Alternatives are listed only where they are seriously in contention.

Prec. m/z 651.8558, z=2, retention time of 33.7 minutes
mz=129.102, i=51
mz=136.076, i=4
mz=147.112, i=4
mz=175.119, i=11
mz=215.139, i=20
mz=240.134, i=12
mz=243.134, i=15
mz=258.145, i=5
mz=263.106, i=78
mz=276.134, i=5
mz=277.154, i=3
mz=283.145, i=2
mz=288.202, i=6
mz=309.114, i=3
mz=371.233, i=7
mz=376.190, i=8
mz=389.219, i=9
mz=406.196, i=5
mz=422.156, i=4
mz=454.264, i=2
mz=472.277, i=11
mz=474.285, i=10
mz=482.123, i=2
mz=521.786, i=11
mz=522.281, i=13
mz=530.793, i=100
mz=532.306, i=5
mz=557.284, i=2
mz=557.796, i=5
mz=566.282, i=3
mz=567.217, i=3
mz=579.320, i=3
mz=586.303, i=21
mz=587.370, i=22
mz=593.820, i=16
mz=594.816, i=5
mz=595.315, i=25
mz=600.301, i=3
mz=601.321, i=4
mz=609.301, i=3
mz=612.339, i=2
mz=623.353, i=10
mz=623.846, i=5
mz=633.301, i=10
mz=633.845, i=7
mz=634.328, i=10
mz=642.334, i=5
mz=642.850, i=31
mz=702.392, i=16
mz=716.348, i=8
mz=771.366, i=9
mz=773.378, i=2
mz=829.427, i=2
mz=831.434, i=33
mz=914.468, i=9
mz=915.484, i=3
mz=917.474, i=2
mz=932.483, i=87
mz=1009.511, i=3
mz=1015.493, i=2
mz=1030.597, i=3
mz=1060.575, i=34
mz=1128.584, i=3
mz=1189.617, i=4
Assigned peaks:
175.12  y1 +R
288.20  y2 +L
474.29  y3 +W
587.37  y4 +L
702.39  y5 +D
831.43  y6 +E
932.48  y7 +T
1060.58  y8 +K
530.79  y8^2
1189.62  y9 +E
595.32  y9^2
243.13  b2 +LE
371.23  b3 +K
472.28  b4 +T
601.32  b5 +E
716.35  b6 +D
829.43  b7 +L
1015.49  b8 +W
1128.58  b9 +L
914.47  y7-H2O
521.79  y8-H2O^2
522.28  y8-NH3^2
586.30  y9-H2O^2
454.26  b4-H2O
215.14  a2
642.85  p-H2O^2
240.13  internal EK-H2O
258.15  internal EK
Sequence: LEKTEDLWLR
Probability: 0.99
Chemical formula: C59H95N15O18; Calculated monoisotopic mass: 1301.6980 Da; Explained intensity: 64%; Cleavages seen: 9 of 9; Measured neutral mass: 1301.697 Da

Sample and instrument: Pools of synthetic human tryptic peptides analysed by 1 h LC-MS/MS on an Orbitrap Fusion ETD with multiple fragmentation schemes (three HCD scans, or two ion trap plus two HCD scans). Sample conditions: run type: standard. The fragmentation method was HCD. Origin: chemical peptide synthesis.